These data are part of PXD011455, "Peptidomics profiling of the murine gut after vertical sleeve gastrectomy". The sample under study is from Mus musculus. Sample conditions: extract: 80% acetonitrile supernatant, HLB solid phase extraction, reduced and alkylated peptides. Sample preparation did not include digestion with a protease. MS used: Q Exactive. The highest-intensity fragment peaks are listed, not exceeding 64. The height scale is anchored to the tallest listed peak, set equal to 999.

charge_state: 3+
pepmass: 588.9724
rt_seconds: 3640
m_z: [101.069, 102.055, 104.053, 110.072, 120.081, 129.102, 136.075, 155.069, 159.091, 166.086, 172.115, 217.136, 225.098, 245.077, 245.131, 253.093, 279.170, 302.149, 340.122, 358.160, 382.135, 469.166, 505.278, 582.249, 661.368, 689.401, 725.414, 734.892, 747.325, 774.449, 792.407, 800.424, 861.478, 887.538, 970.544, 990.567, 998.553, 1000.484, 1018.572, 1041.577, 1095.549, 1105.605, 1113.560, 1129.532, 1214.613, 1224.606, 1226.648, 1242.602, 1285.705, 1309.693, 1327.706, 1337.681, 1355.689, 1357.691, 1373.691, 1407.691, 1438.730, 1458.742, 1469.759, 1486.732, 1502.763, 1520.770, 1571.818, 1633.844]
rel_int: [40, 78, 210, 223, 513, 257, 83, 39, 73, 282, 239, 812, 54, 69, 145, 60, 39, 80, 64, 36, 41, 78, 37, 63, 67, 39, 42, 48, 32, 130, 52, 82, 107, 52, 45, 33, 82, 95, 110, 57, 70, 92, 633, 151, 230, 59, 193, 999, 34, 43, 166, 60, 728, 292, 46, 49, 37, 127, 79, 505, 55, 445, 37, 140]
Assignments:
  102.055 immonium E
  104.053 immonium M
  110.072 immonium H
  120.081 immonium F
  136.075 immonium Y
  166.086 y1
  217.136 a2
  225.098 int SH
  245.077 int DE
  245.131 b2
  253.093 int HD
  279.170 y2
  340.122 int SHD
  358.160 int DEL
  382.135 int HDE
  469.166 int SHDE
  747.325 y6
  792.407 b6
  1018.572 b8
  1105.605 b9
  1357.691 b11
  1407.691 y11
  1458.742 a12
  1486.732 b12
  1502.763 y12-18
  1520.770 y12
  1633.844 y13
Hits:
* MIIYRDLISHDELF	near certain, 99%
Monoisotopic mass: 1763.8916 Da | Explained intensity: 47% | Cleavages seen: 9 of 13 | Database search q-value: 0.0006 | Source protein: Translationally-controlled tumor protein (Tpt1, P63028) | Neutral mass: 1763.895 Da